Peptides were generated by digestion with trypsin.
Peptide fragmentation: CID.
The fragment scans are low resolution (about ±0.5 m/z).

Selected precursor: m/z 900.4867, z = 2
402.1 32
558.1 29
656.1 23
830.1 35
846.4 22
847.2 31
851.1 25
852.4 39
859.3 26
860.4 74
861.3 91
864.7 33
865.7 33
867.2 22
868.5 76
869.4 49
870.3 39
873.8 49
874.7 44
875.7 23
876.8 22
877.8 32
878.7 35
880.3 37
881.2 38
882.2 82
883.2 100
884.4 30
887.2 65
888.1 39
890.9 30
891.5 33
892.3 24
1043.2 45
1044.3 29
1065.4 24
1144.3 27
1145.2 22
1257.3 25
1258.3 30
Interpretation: NSDLILTGVGNSAGVAGVR
Estimated confidence: probable
Modifications: none
Molecular formula: C75H130N24O27
Error: +2.8 ppm
Explained intensity: 26%
Precursor neutral mass: 1798.959 Da
Order not shown by the fragments: N1-I5, G8-V9, N11-A13, G14-V15, A16-R19
Fragment ions:
- 402.1: y4
- 558.1: y6
- 830.1: y9
- 887.2: y10
- 1043.2: y12
- 1144.3: y13
- 1257.3: y14
- 656.1: b6
- 891.5: precursor-H2O²⁺
- 888.1: y10+i
- 1044.3: y12+i
- 1145.2: y13+i